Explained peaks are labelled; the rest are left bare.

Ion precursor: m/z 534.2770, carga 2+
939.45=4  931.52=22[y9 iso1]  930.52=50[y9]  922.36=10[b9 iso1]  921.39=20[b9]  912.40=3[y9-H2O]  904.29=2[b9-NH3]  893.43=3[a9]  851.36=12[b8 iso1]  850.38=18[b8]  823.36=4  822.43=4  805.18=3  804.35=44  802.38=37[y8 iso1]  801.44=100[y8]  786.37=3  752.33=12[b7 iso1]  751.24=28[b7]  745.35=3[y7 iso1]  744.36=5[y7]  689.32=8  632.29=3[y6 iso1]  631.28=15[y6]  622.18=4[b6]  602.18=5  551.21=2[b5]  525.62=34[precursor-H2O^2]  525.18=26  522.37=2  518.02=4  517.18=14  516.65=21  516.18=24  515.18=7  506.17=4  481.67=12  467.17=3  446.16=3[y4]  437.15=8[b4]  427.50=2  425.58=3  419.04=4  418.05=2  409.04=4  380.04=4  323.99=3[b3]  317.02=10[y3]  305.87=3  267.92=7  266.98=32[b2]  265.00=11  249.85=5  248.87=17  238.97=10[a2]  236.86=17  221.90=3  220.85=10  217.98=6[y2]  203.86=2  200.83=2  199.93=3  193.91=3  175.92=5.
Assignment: HEGINAEVAK (0.99)
Mods: none; Theoretical neutral mass: 1066.5407 Da; Backbone bonds with an ion: 9 of 9; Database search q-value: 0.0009; Termini: one end was not made by the enzyme

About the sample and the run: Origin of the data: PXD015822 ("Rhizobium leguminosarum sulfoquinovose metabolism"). The material is from Rhizobium cf. leguminosarum. Recorded for this sample: material: whole cell lysate; treatment: sulfoquinovose. The proteins underwent trypsin digestion. These are CID spectra acquired on LTQ Orbitrap Elite. MS2 resolution: low (0.5 m/z tolerance).